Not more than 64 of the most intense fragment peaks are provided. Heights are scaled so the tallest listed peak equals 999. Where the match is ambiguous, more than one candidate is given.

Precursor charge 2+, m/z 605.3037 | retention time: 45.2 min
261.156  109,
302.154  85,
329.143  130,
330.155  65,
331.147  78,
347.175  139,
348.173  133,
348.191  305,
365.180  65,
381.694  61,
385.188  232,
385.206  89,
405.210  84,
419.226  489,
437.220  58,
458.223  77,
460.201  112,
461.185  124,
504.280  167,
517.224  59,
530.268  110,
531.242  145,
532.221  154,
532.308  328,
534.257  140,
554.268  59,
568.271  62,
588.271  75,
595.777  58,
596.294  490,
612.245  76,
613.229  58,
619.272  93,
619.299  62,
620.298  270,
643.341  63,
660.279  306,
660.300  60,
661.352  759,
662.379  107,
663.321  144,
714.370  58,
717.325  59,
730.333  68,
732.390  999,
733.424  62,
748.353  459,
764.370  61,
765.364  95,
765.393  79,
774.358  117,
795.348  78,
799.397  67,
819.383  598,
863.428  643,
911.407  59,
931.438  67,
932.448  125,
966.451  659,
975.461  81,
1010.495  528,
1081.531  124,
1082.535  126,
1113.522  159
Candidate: QAFMAELASNK (prob. 99%)
Monoisotopic mass: 1208.5860 Da
Mass error: +5.7 ppm
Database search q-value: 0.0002
Taxon: Homo sapiens
Precursor neutral mass: 1208.593 Da
Residues the ladder does not order: N10-K11
Annotated peaks:
mz,ion
261.156,y(2)
347.175,b(3)
348.191,y(3)
385.206,AELA internal
419.226,y(4)
460.201,b(4)-H2O
461.185,b(4)-NH3
531.242,b(5)-H2O
532.221,b(5)-NH3
532.308,y(5)
596.294,prec-H2O++
643.341,y(6)-H2O
660.279,b(6)-H2O
661.352,y(6)
714.370,y(7)-H2O
732.390,y(7)
774.358,b(7)-NH3
863.428,y(8)
931.438,b(9)-H2O
1010.495,y(9)
1081.531,y(10)
1082.535,y(10) isotope

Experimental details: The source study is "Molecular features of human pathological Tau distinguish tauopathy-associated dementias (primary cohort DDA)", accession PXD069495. The sample analysed here came from Homo sapiens. The enzyme used for digestion was trypsin. Data were collected on timsTOF Pro.